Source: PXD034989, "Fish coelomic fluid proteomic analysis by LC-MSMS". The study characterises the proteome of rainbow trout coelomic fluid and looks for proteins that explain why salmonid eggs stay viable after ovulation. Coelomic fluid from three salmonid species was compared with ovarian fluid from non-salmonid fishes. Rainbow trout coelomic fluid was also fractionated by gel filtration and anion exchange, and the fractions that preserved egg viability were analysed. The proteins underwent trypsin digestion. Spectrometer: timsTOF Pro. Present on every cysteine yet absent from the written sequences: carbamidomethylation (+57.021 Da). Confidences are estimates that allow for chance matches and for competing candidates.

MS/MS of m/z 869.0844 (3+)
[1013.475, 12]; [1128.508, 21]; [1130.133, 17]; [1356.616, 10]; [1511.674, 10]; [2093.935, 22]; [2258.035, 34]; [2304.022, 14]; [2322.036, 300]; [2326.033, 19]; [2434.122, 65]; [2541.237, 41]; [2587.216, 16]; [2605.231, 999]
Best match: GLLPMPRPEEEEVDKEFEM(ox)WK (confidence 0.90)
Backbone bonds with an ion: 5 of 20
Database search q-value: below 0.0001
Observed mass: 2604.231 Da
Residues the ladder does not order: G1-L3, P4-M5, P6-E11, E12-V13, K15-K21
What each peak is:
* 1013.475 = y7+
* 1128.508 = y8+
* 1356.616 = y10+
* 2093.935 = y16+
* 2258.035 = y18-CH4SO+
* 2304.022 = y18-H2O+
* 2322.036 = y18+
* 2605.231 = p+